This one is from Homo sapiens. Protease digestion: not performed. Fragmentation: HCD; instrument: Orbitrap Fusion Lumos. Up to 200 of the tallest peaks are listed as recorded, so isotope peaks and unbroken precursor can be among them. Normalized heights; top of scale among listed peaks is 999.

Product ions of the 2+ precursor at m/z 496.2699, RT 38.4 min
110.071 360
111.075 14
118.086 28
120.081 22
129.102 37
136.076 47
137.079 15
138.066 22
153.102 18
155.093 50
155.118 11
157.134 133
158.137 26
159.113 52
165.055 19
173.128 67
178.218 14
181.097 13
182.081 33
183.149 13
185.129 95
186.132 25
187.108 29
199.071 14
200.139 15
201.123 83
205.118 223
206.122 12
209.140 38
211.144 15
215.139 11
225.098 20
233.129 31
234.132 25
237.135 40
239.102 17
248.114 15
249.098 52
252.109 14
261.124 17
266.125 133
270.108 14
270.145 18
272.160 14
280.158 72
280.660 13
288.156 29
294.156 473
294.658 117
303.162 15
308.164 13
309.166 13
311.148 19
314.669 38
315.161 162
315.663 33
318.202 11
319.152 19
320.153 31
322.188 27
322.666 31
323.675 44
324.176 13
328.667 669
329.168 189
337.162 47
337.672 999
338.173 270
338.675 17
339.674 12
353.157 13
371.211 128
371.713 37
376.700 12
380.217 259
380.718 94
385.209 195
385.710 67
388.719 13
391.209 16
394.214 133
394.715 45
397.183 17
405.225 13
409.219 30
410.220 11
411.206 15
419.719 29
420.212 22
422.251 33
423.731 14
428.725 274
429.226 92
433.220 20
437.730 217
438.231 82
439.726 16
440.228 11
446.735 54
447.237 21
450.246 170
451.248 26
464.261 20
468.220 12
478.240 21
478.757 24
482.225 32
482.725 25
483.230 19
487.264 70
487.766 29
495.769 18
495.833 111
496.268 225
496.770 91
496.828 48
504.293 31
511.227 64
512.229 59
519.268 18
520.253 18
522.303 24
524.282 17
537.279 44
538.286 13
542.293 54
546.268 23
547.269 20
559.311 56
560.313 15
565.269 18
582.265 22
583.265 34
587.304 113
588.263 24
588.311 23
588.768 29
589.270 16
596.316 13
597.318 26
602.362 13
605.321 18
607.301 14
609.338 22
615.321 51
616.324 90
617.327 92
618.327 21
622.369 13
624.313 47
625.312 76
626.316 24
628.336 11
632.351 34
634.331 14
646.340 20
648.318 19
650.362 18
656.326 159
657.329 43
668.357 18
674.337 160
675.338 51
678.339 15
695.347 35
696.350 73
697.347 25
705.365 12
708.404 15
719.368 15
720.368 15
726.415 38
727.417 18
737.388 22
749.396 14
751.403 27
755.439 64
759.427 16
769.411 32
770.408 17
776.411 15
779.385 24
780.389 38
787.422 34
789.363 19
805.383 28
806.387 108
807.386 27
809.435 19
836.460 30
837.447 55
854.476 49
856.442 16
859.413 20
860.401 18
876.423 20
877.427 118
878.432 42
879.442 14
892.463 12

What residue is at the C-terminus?
Valine (V).

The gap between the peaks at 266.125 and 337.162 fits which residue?
Observed 71.037, residue mass 71.037, matched to alanine (A).

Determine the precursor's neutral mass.
990.525 Da, i.e. (m/z − 1.00728) × 2.

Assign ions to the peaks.
110.071: immonium H; 111.075: immonium H M+1; 118.086: y1; 157.134: AL-CO internal; 158.137: AL-CO internal M+1; 173.128: SI-CO internal; 185.129: AL internal; 186.132: AL internal M+1; 187.108: y2-H2O; 201.123: SI internal; 205.118: y2; 206.122: y2 M+1; 225.098: HS internal; 248.114: b2-H2O; 249.098: b2-NH3; 266.125: b2; 270.145: SIS-H2O internal; 288.156: SIS internal; 294.156: b5²⁺; 294.658: b5²⁺ M+1; 309.166: a3; 318.202: y3; 319.152: b3-H2O; 322.188: ALH internal; 328.667: b6-H2O²⁺; 329.168: b6-H2O²⁺ M+1; 337.162: b3; 337.672: b6²⁺; 338.173: b6²⁺ M+1; 338.675: b6²⁺ M+2; 385.209: b7-H2O²⁺; 385.710: b7-H2O²⁺ M+1; 394.214: b7²⁺; 394.715: b7²⁺ M+1; 409.219: ALHS internal; 410.220: ALHS internal M+1; 422.251: a4; 428.725: b8-H2O²⁺; 429.226: b8-H2O²⁺ M+1; 433.220: b4-NH3; 437.730: b8²⁺; 438.231: b8²⁺ M+1; 450.246: b4; 451.248: b4 M+1; 487.264: parent-H2O²⁺; 487.766: parent-H2O²⁺ M+1; 496.268: parent²⁺; 496.770: parent²⁺ M+1; 524.282: y5-H2O; 542.293: y5; 559.311: a5; 560.313: a5 M+1; 587.304: b5; 588.311: b5 M+1; 646.340: a6; 656.326: b6-H2O; 657.329: b6-H2O M+1; 674.337: b6; 675.338: b6 M+1; 708.404: y7-H2O; 726.415: y7; 727.417: y7 M+1; 759.427: a7; 769.411: b7-H2O; 770.408: b7-H2O M+1; 787.422: b7; 836.460: y8-H2O; 837.447: y8-NH3; 854.476: y8; 856.442: b8-H2O

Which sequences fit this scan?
{"HQALHSISV": "99%"}

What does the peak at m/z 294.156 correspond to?
m/z: 294.156 | Ion: b5²⁺ | Description: the first 5 residues (HQALH), charge 2+

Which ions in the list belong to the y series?
y1, y2, y3, y5, y7 and y8.

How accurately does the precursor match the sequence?
The m/z should be 496.2696 in theory, so the error is +0.6 ppm.

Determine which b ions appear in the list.
b2, b3, b4, b5, b6, b7 and b8.